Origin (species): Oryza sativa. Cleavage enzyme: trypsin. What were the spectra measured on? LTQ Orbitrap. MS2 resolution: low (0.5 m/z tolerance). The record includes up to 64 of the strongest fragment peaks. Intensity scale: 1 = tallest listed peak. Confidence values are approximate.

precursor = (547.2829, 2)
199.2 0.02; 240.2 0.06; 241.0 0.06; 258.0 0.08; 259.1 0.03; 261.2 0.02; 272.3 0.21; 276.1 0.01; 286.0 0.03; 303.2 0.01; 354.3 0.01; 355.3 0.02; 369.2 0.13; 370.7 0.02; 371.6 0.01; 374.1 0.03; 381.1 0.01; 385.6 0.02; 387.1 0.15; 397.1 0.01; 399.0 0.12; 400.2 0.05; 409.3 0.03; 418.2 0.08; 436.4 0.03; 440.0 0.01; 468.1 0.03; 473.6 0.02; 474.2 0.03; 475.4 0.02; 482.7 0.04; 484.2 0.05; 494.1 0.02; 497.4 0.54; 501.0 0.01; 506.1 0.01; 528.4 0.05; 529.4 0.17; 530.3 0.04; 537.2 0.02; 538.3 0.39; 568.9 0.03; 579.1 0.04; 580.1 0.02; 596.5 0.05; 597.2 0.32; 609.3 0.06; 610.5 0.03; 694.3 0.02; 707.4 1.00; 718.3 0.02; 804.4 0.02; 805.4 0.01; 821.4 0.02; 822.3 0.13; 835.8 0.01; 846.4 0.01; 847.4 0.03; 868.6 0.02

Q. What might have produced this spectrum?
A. (ac)-SEQPLPQPR - 99%

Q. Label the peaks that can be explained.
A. 272.3 (y2) | 400.2 (y3) | 497.4 (y4) | 707.4 (y6) | 418.2 (y7^2+) | 482.7 (y8^2+) | 259.1 (b2) | 387.1 (b3) | 484.2 (b4) | 597.2 (b5) | 822.3 (b7) | 369.2 (b3-18) | 538.3 (precursor-18^2+)

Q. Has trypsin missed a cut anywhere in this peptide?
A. None were missed.

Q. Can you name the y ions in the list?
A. y2, y3, y4, y6, y7 and y8.